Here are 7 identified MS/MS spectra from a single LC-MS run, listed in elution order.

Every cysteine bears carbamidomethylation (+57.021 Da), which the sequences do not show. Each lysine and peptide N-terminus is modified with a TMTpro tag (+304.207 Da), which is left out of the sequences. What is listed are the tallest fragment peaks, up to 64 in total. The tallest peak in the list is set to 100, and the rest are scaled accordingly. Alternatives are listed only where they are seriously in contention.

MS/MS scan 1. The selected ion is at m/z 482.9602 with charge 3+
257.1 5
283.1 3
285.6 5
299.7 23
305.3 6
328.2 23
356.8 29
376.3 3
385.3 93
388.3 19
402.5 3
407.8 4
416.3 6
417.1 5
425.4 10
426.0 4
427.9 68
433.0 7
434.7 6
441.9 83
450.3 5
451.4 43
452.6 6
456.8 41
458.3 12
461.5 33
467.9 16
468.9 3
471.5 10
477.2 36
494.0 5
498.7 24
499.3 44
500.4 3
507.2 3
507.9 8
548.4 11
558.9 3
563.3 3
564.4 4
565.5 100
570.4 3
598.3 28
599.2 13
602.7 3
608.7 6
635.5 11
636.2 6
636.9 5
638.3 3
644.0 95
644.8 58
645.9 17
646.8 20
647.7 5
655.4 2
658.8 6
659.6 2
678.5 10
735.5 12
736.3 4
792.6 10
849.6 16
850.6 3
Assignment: GVHGGGLNK - secure
Assigned peaks: b3++ = 299.7 | b4++ = 328.2 | b5++ = 356.8 | b6++ = 385.3 | y6++ = 425.4 | b7++ = 441.9 | y1 = 451.4 | y1 M+1 = 452.6 | b2 = 461.5 | prec-H2O+++ = 477.2 | y7++ = 494.0 | b8++ = 498.7 | y2-NH3 = 548.4 | y2 = 565.5 | a3 = 570.4 | b3 = 598.3 | b3 M+1 = 599.2 | b4 = 655.4 | y3 = 678.5 | y4 = 735.5 | y4 M+1 = 736.3 | y5 = 792.6 | y6 = 849.6 | y6 M+1 = 850.6

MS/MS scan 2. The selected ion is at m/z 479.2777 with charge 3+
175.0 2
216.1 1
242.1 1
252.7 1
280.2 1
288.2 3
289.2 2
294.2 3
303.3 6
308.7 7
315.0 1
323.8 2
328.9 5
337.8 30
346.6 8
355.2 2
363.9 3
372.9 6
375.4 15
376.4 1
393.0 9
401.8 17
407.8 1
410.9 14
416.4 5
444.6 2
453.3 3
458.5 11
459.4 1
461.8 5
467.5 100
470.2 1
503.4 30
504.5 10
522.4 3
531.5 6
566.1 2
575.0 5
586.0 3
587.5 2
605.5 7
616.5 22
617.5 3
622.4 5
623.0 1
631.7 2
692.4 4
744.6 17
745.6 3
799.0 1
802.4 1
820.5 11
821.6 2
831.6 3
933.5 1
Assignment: AQTSQIQSIR - secure
Assigned peaks: y2 = 288.2 | y6-H2O++ = 363.9 | y6++ = 372.9 | y3 = 375.4 | b5-H2O++ = 401.8 | b5++ = 410.9 | y7++ = 416.4 | b6-H2O++ or y8-NH3++ = 458.5 | b6++ = 467.5 | y4 = 503.4 | b8-H2O++ = 566.1 | b8++ = 575.0 | b3-H2O = 587.5 | b3 = 605.5 | y5 = 616.5 | y5 M+1 = 617.5 | b9-H2O++ = 622.4 | b4 = 692.4 | y6 = 744.6 | y6 M+1 = 745.6 | b5 = 820.5 | b5 M+1 = 821.6 | y7 = 831.6

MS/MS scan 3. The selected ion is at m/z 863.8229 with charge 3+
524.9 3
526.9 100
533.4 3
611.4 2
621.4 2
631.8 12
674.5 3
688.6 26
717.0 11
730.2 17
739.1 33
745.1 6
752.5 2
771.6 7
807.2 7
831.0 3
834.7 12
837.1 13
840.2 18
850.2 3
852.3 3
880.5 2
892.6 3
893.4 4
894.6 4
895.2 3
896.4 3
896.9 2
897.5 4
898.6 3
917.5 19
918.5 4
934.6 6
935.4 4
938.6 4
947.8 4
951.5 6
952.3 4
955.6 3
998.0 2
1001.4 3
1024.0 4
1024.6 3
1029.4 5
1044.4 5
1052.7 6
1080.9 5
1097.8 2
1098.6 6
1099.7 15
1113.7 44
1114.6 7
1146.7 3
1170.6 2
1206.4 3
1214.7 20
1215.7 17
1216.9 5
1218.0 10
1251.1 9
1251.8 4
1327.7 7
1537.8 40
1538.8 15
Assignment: AKEDPLLTPVPASENPFR - probable
Assigned peaks: b4++ = 526.9 | y4 = 533.4 | b6++ = 631.8 | b7++ = 688.6 | b8-H2O++ = 730.2 | b8++ or y17+++ = 739.1 | b10++ = 837.1 | y8 = 917.5 | y8 M+1 = 918.5 | b14++ = 1029.4 | b4 = 1052.7 | y10 = 1113.7 | y10 M+1 = 1114.6 | y11 = 1214.7 | y11 M+1 = 1215.7 | y12 = 1327.7 | y14 = 1537.8 | y14 M+1 = 1538.8

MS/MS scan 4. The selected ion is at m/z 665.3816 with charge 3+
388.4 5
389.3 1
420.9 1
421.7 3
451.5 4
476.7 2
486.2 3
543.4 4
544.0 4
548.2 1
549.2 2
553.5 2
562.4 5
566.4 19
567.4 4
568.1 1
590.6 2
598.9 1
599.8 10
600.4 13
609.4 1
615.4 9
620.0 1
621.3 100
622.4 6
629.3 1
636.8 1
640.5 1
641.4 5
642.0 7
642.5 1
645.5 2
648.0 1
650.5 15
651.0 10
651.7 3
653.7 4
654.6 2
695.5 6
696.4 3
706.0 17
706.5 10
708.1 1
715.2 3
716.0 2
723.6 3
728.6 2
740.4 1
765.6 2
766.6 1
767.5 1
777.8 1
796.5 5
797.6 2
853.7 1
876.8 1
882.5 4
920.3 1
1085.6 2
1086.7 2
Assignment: PVINIEDLTEKD - probable
Assigned peaks: b7++ = 543.4 | y2 = 566.4 | y2 M+1 = 567.4 | b8++ = 599.8 | b11+++ = 621.3 | b9-H2O++ = 641.4 | b9++ = 650.5 | y3 = 695.5 | y3 M+1 = 696.4 | b10-H2O++ = 706.0 | b10++ = 715.2 | b4 = 728.6 | y4 = 796.5 | y4 M+1 = 797.6

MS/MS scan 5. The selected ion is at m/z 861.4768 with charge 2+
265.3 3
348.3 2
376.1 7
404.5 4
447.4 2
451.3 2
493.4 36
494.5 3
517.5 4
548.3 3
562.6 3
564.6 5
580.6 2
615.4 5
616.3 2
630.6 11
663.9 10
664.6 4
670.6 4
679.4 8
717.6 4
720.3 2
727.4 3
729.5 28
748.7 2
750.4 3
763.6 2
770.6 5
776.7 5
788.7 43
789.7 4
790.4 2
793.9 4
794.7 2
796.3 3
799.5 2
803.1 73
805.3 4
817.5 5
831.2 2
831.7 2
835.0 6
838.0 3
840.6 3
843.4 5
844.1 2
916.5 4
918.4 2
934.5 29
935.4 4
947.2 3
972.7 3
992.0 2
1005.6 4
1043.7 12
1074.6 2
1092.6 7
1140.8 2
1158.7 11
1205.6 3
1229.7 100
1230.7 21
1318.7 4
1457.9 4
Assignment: VIISAPSADAPMFV - secure
Assigned peaks: y2 = 265.3 | b1 = 404.5 | y4 = 493.4 | y4 M+1 = 494.5 | b2 = 517.5 | b3 = 630.6 | y6 = 679.4 | b4 = 717.6 | y7 = 750.4 | b5-H2O = 770.6 | b5 = 788.7 | b5 M+1 = 789.7 | y9-H2O = 916.5 | y9 = 934.5 | y9 M+1 = 935.4 | b7 = 972.7 | y10 = 1005.6 | b8 = 1043.7 | y11 = 1092.6 | b9-H2O = 1140.8 | b9 = 1158.7 | y12 = 1205.6 | b10 = 1229.7 | b10 M+1 = 1230.7 | y13 = 1318.7 | b12 = 1457.9

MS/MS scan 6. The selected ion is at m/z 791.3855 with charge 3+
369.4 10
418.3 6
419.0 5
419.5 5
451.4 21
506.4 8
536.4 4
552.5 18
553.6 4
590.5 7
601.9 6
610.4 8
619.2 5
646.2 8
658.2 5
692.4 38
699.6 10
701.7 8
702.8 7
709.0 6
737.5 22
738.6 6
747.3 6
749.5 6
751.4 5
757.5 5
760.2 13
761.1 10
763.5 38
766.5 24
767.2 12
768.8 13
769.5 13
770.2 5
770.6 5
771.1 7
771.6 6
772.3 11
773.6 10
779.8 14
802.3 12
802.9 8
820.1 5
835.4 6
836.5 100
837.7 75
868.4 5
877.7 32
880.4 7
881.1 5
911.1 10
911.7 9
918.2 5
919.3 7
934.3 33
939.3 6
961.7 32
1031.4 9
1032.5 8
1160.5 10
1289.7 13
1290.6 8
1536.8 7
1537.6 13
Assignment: ITAFVPNDGCLNFIEEND - probable
Assigned peaks: b4++ = 369.4 | b1 = 418.3 | y4 = 506.4 | b3 = 590.5 | b9++ = 610.4 | y5 = 619.2 | b4 = 737.5 | b4 M+1 = 738.6 | y6 = 766.5 | b5 = 836.5 | b13++ = 877.7 | y7 = 880.4 | b14++ = 934.3 | y13 = 1536.8

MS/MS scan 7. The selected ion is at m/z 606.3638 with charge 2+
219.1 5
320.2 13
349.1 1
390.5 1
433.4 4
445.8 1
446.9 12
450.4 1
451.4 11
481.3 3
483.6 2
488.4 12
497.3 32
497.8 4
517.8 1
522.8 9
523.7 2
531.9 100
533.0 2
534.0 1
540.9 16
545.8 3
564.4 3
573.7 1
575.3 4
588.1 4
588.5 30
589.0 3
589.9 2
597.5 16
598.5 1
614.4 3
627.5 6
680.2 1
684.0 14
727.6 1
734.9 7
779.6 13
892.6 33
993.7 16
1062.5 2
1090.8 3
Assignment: LDFVLTSL - secure
Assigned peaks: y2 = 219.1 | y3 = 320.2 | y4 = 433.4 | prec-H2O++ = 597.5 | b4 = 779.6 | b5 = 892.6 | b6 = 993.7 | b7-H2O = 1062.5

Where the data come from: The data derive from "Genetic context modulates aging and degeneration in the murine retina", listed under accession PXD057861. The origin of the sample is Mus musculus. Proteomics part of a multi-omics study of retinal aging across nine genetically diverse mouse strains (C57BL/6J, 129S1/SvImJ, NZO/HlLtJ, WSB/EiJ, CAST/EiJ, PWK/PhJ, NOD/ShiLtJ, A/J, BALB/cJ) at 4, 12 and 18+ months in both sexes. Retinal samples were randomized into TMTpro 16-plex multiplexes with a pooled carrier channel, so each run mixes strains and ages. Cleaved with trypsin. Fragment spectra were generated by CID and measured on Orbitrap Eclipse. Fragments were measured at unit resolution, so match them within 0.5 m/z.